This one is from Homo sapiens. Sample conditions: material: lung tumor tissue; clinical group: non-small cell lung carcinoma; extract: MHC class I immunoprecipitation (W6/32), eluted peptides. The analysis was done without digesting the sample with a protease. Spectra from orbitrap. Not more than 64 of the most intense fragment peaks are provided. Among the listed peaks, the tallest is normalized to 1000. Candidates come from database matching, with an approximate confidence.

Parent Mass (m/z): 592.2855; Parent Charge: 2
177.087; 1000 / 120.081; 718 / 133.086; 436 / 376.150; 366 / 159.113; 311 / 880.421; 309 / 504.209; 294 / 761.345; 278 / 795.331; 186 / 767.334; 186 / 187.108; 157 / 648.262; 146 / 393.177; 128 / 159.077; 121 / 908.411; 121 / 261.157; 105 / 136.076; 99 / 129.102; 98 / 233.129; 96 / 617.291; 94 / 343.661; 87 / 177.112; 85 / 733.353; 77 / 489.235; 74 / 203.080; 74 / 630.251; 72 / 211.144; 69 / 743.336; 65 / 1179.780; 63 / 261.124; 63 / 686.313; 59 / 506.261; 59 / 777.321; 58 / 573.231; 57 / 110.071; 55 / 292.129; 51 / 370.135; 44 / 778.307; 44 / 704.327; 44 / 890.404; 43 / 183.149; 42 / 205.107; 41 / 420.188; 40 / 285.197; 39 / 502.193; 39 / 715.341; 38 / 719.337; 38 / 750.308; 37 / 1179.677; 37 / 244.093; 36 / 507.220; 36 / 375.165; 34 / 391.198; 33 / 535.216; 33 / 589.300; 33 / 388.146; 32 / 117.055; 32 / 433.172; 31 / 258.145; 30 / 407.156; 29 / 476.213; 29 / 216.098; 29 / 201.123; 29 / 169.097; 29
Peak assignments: 177.087: y2, 211.144: b2, 489.235: b4, 617.291: b5, 704.327: b6, 761.345: b7, 908.411: b8, 159.077: y2-H2O, 258.145: y3-H2O, 686.313: b6-H2O, 743.336: b7-H2O, 890.404: b8-H2O, 183.149: a2, 589.300: a5, 733.353: a7, 880.421: a8, 292.129: int(SGF), 376.150: int(PYD), 388.146: int(DQSG), 391.198: int(SGFV), 407.156: int(YDQ), 420.188: int(QSGF), 504.209: int(PYDQ), 648.262: int(PYDQSG), 120.081: Imm-F, 136.076: Imm-Y
Shortlist:
1. IPYDQSGFVSA [99%]
Mods: none | Precursor error: +0.6 ppm | Bond coverage: 7 of 10 | Source protein: Prostate tumor-overexpressed gene 1 protein (PTOV1, Q86YD1) | Taxon: Homo sapiens